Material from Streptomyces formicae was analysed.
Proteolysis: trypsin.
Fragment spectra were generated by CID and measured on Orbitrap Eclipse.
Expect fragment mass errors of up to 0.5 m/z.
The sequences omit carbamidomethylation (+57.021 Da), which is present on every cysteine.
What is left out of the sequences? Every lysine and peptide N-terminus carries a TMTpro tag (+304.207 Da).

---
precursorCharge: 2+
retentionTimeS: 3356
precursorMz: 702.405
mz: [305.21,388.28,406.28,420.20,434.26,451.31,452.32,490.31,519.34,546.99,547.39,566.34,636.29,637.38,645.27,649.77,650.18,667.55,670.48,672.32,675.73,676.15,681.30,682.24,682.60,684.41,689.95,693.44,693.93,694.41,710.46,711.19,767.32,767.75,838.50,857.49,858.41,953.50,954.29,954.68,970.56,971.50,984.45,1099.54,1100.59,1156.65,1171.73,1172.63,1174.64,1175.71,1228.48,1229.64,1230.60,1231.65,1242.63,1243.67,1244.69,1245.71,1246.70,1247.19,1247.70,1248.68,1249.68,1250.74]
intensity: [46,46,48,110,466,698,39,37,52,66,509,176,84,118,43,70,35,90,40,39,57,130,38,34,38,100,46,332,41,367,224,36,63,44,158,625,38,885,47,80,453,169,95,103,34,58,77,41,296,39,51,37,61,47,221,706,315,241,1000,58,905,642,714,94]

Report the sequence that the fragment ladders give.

A neutral mass of 1402.795 Da follows from the precursor at m/z 702.405 with charge 2+.

y series, C-terminal residue first, counted from water plus a proton (19.018):
y1 451.31: +432.29 = K(+304.21)
y2 566.34: +115.03 = D
y3 637.38: +71.04 = A
y4 694.41: +57.03 = G
y5 857.49: +163.08 = Y
y6 970.56: +113.07 = L/I
MH+ minus the last y ion: 433.24 = E with the terminal +304.21

We read the b series from the N-terminus, starting from a proton (1.007):
b1 434.26: +433.25 = E with the terminal +304.21
b2 547.39: +113.13 = L/I
b3 710.46: +163.07 = Y
b4 767.32: +56.86 = G
b5 838.50: +71.18 = A
b6 953.50: +115.00 = D
Last b -> MH+ - H2O (whole peptide): 432.29 = K(+304.21)

The matched peptide is EIYGADK, calculated mass 1402.795 Da. The mass differences alone cannot distinguish L from I.

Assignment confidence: 99%
Fragment annotation: a1 406.28; y5-H2O^2+ 420.20; b1 434.26; y1 451.31; y1 13C 452.32; a2 519.34; b2 547.39; y2 566.34; y3 637.38; precursor-H2O^2+ 693.44; y4 694.41; b3 710.46; b4 767.32; b5 838.50; y5 857.49; y5 13C 858.41; b6 953.50; y6 970.56; y6 13C 971.50